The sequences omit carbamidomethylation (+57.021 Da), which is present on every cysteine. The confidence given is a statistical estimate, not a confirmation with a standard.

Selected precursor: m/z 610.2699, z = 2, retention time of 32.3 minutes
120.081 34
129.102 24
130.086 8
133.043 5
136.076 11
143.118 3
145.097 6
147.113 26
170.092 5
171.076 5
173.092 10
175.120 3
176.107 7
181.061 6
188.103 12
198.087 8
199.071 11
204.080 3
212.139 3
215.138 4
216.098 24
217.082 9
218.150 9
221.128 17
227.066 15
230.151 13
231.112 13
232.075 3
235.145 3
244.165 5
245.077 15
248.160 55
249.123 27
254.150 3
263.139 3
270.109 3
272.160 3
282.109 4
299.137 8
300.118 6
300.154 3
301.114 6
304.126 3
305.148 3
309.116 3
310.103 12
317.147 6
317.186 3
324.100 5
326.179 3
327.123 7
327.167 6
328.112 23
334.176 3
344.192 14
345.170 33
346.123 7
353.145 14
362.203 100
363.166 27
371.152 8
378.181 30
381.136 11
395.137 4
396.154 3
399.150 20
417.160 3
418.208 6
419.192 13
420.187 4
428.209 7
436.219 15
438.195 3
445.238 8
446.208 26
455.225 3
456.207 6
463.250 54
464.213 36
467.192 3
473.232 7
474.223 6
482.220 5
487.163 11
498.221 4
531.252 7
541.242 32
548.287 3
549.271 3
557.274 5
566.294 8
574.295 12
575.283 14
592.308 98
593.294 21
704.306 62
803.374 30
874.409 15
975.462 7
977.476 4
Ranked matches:
  EDTAVYYCAK [very high, 99%]
Modifications: only the fixed ones
Theoretical neutral mass: 1218.5227 Da
Explained intensity: 29%
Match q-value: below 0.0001
Termini: one end was not made by the enzyme
Marked peaks:
  147.113 y1
  218.150 y2
  378.181 y3
  541.242 y4
  704.306 y5
  803.374 y6
  874.409 y7
  975.462 y8
  245.077 b2
  346.123 b3
  417.160 b4
  129.102 y1-H2O
  130.086 y1-NH3
  227.066 b2-H2O
  328.112 b3-H2O
  399.150 b4-H2O
  498.221 b5-H2O
  217.082 a2
  254.150 int TAV-H2O
  272.160 int TAV
  334.176 int AVY
  395.137 int YCA
  487.163 int YYC
  133.043 immonium C(cam)
  136.076 immonium Y

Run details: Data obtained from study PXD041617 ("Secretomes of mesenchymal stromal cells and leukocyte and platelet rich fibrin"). Organism of origin: Homo sapiens. Sample conditions: material: L-PRF conditioned medium; extract: conditioned medium, 3 kDa ultrafiltration. Proteins were digested with trypsin. MS instrument: LTQ Orbitrap Elite | fragmentation: HCD.